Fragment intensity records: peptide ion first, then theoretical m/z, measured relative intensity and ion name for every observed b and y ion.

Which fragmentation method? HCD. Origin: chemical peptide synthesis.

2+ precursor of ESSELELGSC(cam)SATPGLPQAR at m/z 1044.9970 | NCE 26
175.12[3.0] [y1]
217.08[2.0] [b2]
246.16[2.0] [y2]
433.16[4.0] [b4]
471.27[66.0] [y4]
546.24[6.0] [b5]
584.35[2.0] [y5]
641.37[3.0] [y6]
675.28[12.0] [b6]
738.43[100.0] [y7]
772.38[2.0] [y15 2+]
788.37[12.0] [b7]
828.92[2.0] [y16 2+]
839.47[23.0] [y8]
845.39[5.0] [b8]
910.51[8.0] [y9]
932.42[4.0] [b9]
997.54[12.0] [y10]
1092.45[3.0] [b10]
1157.57[13.0] [y11]
1244.61[12.0] [y12]
1250.52[4.0] [b12]
1301.63[41.0] [y13]
1351.57[17.0] [b13]
1414.71[15.0] [y14]
1543.75[5.0] [y15]
1618.73[5.0] [b16]

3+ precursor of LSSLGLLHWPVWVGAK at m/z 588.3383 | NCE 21
201.12[31.0] [b2]
288.16[11.0] [b3]
378.72[3.0] [y7 2+]
401.24[5.0] [b4]
540.29[3.0] [y9 2+]
596.83[8.0] [y10 2+]
653.38[3.0] [y11 2+]
681.89[63.0] [y12 2+]
738.43[15.0] [y13 2+]
756.44[6.0] [y7]
781.95[100.0] [y14 2+]
825.46[48.0] [y15 2+]
942.52[3.0] [y8]

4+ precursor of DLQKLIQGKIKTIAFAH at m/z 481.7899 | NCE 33
156.08[100.0] [y1]
223.11[1.0] [y4 2+]
227.11[23.0] [y2]
229.12[17.0] [b2]
279.66[2.0] [y5 2+]
357.18[7.0] [b3]
374.18[15.0] [y3]
394.23[3.0] [y7 2+]
442.93[2.0] [y12 3+]
445.22[35.0] [y4]
450.77[2.0] [y8 2+]
480.63[1.0] [y13 3+]
485.27[6.0] [b4]
514.82[2.0] [y9 2+]
517.66[4.0] [b14 3+]
523.33[12.0] [y14 3+]
543.33[19.0] [y10 2+]
558.30[9.0] [y5]
566.01[6.0] [y15 3+]
566.68[3.0] [b15 3+]
569.35[2.0] [b10 2+]
598.36[25.0] [b5]
603.71[2.0] [y16 3+]
607.36[14.0] [y11 2+]
633.40[4.0] [b11 2+]
659.35[11.0] [y6]
663.90[8.0] [y12 2+]
683.92[1.0] [b12 2+]
711.44[6.0] [b6]
720.44[8.0] [y13 2+]
784.49[2.0] [y14 2+]
787.45[4.0] [y7]
900.53[2.0] [y8]

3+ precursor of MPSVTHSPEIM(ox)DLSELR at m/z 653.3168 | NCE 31
175.12[17.0] [y1]
229.10[4.0] [b2]
288.20[30.0] [y2]
316.13[4.0] [b3]
417.25[13.0] [y3]
440.22[6.0] [y7 2+]
483.72[13.0] [b9 2+]
496.76[6.0] [y8 2+]
504.28[60.0] [y4]
609.81[37.0] [y10 2+]
617.36[40.0] [y5]
653.32[100.0] [y11 2+]
671.29[5.0] [b12 2+]
721.85[11.0] [y12 2+]
732.39[72.0] [y6]
740.34[18.0] [b7]
772.37[14.0] [y13 2+]
865.42[43.0] [y15 2+]
879.42[45.0] [y7]
913.95[67.0] [y16 2+]
966.43[21.0] [b9]
992.51[15.0] [y8]
1079.52[6.0] [b10]
1218.60[37.0] [y10]
1305.64[17.0] [y11]

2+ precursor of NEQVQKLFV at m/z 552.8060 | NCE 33
118.09[70.0] [y1]
244.09[73.0] [b2]
265.15[98.0] [y2]
364.19[13.0] [b6 2+]
372.15[100.0] [b3]
471.22[56.0] [b4]
506.33[47.0] [y4]
599.28[32.0] [b5]
634.39[42.0] [y5]
733.46[25.0] [y6]
840.46[87.0] [b7]
861.52[9.0] [y7]
987.53[10.0] [b8]

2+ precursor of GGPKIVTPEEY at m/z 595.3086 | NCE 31
182.08[85.0] [y1]
212.10[3.0] [b3]
311.12[12.0] [y2]
327.20[3.0] [b7 2+]
340.20[12.0] [b4]
375.73[3.0] [b8 2+]
440.17[2.0] [y3]
440.25[4.0] [b9 2+]
453.28[25.0] [b5]
504.77[2.0] [b10 2+]
537.22[32.0] [y4]
552.35[42.0] [b6]
638.27[9.0] [y5]
653.40[100.0] [b7]
750.45[2.0] [b8]
879.49[41.0] [b9]
1008.54[19.0] [b10]

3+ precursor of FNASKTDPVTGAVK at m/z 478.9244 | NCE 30
147.11[27.0] [y1]
238.15[4.0] [y5 2+]
246.18[18.0] [y2]
262.12[47.0] [b2]
317.22[7.0] [y3]
333.16[7.0] [b3]
336.21[27.0] [y7 2+]
374.24[28.0] [y4]
382.68[4.0] [b7 2+]
420.19[1.0] [b4]
431.21[5.0] [b8 2+]
475.29[100.0] [y5]
508.29[17.0] [y10 2+]
531.27[2.0] [b10 2+]
548.28[2.0] [b5]
551.81[23.0] [y11 2+]
574.36[15.0] [y6]
587.33[45.0] [y12 2+]
644.35[49.0] [y13 2+]
649.33[3.0] [b6]
671.41[80.0] [y7]
764.36[13.0] [b7]
786.44[18.0] [y8]
861.41[5.0] [b8]
887.48[34.0] [y9]
960.48[1.0] [b9]
1015.58[4.0] [y10]
1102.61[4.0] [y11]

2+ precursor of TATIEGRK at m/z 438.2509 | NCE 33
147.11[15.0] [y1]
173.09[53.0] [b2]
274.14[13.0] [b3]
301.68[10.0] [y5 2+]
303.21[1.0] [y2]
352.21[23.0] [y6 2+]
360.24[34.0] [y3]
365.20[3.0] [b7 2+]
387.73[10.0] [y7 2+]
489.28[98.0] [y4]
602.36[56.0] [y5]
703.41[100.0] [y6]
729.39[2.0] [b7]
774.45[11.0] [y7]

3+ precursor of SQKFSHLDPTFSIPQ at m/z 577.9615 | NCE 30
147.08[21.0] [y1]
216.10[5.0] [b2]
244.13[100.0] [y2]
472.24[2.0] [b8 2+]
571.29[4.0] [b10 2+]
644.82[5.0] [b11 2+]
688.34[14.0] [b12 2+]
715.35[1.0] [b6]
744.88[4.0] [b13 2+]
828.44[2.0] [b7]
943.46[8.0] [b8]
1375.66[2.0] [b12]

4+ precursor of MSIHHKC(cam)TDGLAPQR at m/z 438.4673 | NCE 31
175.12[16.0] [y1]
200.62[35.0] [y3 2+]
219.08[4.0] [b2]
236.14[3.0] [y4 2+]
303.18[16.0] [y2]
400.23[100.0] [y3]
469.22[5.0] [b4]
471.27[18.0] [y4]
498.23[2.0] [b8 2+]
540.61[1.0] [y14 3+]
555.74[3.0] [b9 2+]
584.26[18.0] [b10 2+]
606.28[6.0] [b5]
640.80[22.0] [b11 2+]
676.32[3.0] [b12 2+]

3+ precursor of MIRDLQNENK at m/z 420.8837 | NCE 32
147.11[90.0] [y1]
201.12[9.0] [b3 2+]
245.13[11.0] [b2]
258.63[33.0] [b4 2+]
261.16[78.0] [y2]
315.18[5.0] [b5 2+]
379.20[4.0] [b6 2+]
390.20[17.0] [y3]
401.23[16.0] [b3]
500.75[12.0] [b8 2+]
504.24[61.0] [y4]
508.76[35.0] [y8 2+]
516.26[100.0] [b4]
565.30[65.0] [y9 2+]
629.34[49.0] [b5]
632.30[11.0] [y5]
745.38[5.0] [y6]
757.40[25.0] [b6]

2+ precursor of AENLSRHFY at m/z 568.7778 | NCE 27
182.08[23.1] [y1]
201.09[50.0] [b2]
315.13[46.1] [b3]
329.15[53.9] [y2]
404.71[53.9] [b7 2+]
411.72[7.7] [y6 2+]
428.21[3.8] [b4]
466.21[15.4] [y3]
468.74[76.9] [y7 2+]
478.24[84.6] [b8 2+]
533.26[38.5] [y8 2+]
622.31[15.4] [y4]
671.35[30.8] [b6]
709.34[84.6] [y5]
808.41[100.0] [b7]
822.43[34.6] [y6]
936.47[73.1] [y7]
955.47[3.8] [b8]

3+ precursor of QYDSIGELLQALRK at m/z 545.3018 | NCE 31
147.11[3.0] [y1]
244.17[1.0] [y4 2+]
292.13[3.0] [b2]
303.21[5.0] [y2]
308.20[4.0] [y5 2+]
364.74[10.0] [y6 2+]
416.30[8.0] [y3]
421.28[14.0] [y7 2+]
485.81[6.0] [y8 2+]
487.34[25.0] [y4]
514.32[100.0] [y9 2+]
570.86[30.0] [y10 2+]
614.37[34.0] [y11 2+]
615.39[56.0] [y5]
671.89[49.0] [y12 2+]
728.48[25.0] [y6]
744.40[2.0] [b13 2+]
753.42[8.0] [y13 2+]
793.34[3.0] [b7]
841.56[9.0] [y7]
906.42[1.0] [b8]
970.60[2.0] [y8]
1027.63[10.0] [y9]